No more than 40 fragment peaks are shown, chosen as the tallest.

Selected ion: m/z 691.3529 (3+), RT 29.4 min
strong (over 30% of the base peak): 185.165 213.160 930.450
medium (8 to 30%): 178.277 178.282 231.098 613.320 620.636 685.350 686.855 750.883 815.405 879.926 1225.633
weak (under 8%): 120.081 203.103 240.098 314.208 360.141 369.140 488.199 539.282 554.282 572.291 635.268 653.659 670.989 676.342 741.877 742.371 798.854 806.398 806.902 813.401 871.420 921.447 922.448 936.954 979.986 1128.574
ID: LVTEEQFPTTLHHFTGSK
Chance of being right: 0.99
Alternatives: none in contention
Molecular formula: C94H142N24O29; Theoretical neutral mass: 2071.0375 Da; Precursor mass error: -0.3 ppm; Explained intensity: 89%; Protein: DNA polymerase/3'-5' exonuclease PolX (polX, P94544); Residues: 243-260; Organism: Bacillus subtilis
Peak identities: 120.08 is imm F | 185.17 is a_2+ | 203.10 is TT internal | 213.16 is b_2+ | 231.10 is TE internal | 314.21 is b_3+ | 360.14 is TEE internal | 488.20 is TEEQ internal | 539.28 is y_5+ | 554.28 is b_5-H2O+ | 572.29 is b_5+ | 613.32 is y_11++ | 620.64 is y_16+++ | 653.66 is y_17+++ | 676.34 is y_6+ | 685.35 is prec-H2O+++ | 686.86 is y_12++ | 741.88 is y_13-H2O++ | 742.37 is y_13-NH3++ | 750.88 is y_13++ | 806.40 is y_14-H2O++ | 806.90 is y_14-H2O++ 13C | 813.40 is y_7+ | 815.41 is y_14++ | 871.42 is y_15-NH3++ | 879.93 is y_15++ | 921.45 is y_16-H2O++ | 930.45 is y_16++ | 979.99 is y_17++ | 1128.57 is y_10+ | 1225.63 is y_11+

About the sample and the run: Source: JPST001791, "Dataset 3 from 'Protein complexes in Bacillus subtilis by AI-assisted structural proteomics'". The sample was taken from Bacillus subtilis subsp. subtilis str. 168. Experimental condition: strain: 168; material: cells, soluble proteome; treatment: in-cell crosslinking with DSSO; extract: crosslinked peptides enriched by cation exchange and size exclusion chromatography. Digested with trypsin. Mass spectrometer: Orbitrap Fusion Lumos.